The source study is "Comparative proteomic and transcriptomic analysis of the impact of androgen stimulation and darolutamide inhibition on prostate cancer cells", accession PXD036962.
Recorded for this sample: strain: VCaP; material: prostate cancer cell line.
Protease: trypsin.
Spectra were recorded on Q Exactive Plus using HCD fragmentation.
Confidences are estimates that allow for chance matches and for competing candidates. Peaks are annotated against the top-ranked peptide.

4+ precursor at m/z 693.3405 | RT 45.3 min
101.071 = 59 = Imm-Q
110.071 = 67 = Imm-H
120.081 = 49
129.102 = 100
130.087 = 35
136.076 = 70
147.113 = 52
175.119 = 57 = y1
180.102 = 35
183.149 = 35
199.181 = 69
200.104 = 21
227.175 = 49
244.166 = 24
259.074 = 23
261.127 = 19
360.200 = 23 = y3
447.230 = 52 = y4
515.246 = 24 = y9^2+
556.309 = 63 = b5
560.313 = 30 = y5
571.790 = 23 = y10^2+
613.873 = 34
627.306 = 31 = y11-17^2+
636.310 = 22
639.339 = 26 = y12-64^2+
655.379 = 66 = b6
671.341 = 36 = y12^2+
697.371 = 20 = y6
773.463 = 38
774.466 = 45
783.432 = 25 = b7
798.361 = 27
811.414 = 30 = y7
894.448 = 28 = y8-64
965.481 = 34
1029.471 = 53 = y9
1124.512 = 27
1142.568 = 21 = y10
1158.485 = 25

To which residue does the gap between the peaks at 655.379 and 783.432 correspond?
Difference 128.053, in line with glutamine (Q) (residue mass 128.059).

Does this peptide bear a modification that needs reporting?
Yes, this peptide carries oxidation on M8 and oxidation on M18.

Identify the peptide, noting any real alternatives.
1) KENALVQM[+15.9949]ADANQAQLAM[+15.9949]NHLSGQR | very high

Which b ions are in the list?
b5, b6 and b7.

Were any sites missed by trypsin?
The count is 1, after K1.

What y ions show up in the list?
y1, y3, y4, y5, y6, y7, y9, y10 and y12.

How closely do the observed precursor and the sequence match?
Theoretical m/z 693.3394; mass error +1.5 ppm.